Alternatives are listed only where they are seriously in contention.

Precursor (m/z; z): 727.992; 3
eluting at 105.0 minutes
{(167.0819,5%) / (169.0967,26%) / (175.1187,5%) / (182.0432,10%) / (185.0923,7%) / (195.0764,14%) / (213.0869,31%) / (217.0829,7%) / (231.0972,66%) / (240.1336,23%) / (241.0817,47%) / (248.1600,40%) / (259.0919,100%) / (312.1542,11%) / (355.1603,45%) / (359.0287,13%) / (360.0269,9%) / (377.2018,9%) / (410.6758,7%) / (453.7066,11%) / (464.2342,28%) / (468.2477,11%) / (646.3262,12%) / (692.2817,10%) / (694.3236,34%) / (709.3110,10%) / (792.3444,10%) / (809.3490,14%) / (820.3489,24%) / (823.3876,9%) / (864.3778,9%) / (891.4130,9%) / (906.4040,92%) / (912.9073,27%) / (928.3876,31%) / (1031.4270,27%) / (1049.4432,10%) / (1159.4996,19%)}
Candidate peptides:
* EEVPAADLSDQVPDTESETK and a sodium ion in place of a proton (+21.982 Da), position not fixed by the fragments, probability 0.90
Source protein: Complement C3 (C3, Q2UVX4) | Position in protein: 959-978 | Measured neutral mass: 2180.954 Da
Peaks accounted for:
{(167.0819,5%) none / (169.0967,26%) internal-PA / (175.1187,5%) none / (182.0432,10%) none / (185.0923,7%) internal-PD-CO / (195.0764,14%) none / (213.0869,31%) internal-PD / (217.0829,7%) internal-DT / (231.0972,66%) a2+ / (240.1336,23%) internal-PAA / (241.0817,47%) b2-H2O+ / (248.1600,40%) y2+ / (259.0919,100%) b2+ / (312.1542,11%) internal-VPD / (355.1603,45%) none / (359.0287,13%) none / (360.0269,9%) none / (377.2018,9%) y3+ / (410.6758,7%) none / (453.7066,11%) y8++ / (464.2342,28%) y4+ / (468.2477,11%) none / (646.3262,12%) none / (692.2817,10%) none / (694.3236,34%) y6+ / (709.3110,10%) none / (792.3444,10%) none / (809.3490,14%) y7+ / (820.3489,24%) y15-NH3++ / (823.3876,9%) none / (864.3778,9%) y16++ / (891.4130,9%) none / (906.4040,92%) y8+ / (912.9073,27%) y17++ / (928.3876,31%) none / (1031.4270,27%) b10-H2O+ / (1049.4432,10%) b10+ / (1159.4996,19%) none}

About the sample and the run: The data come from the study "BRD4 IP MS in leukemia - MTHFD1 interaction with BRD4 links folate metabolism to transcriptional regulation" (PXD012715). Source organism: Homo sapiens. Experimental condition: material: nuclear extract of leukemia cells; treatment: anti-BRD4 pull-down; extract: BRD4 immunopurification, on-bead digest. The digesting enzyme was trypsin. Which instrument and fragmentation? Q Exactive and HCD.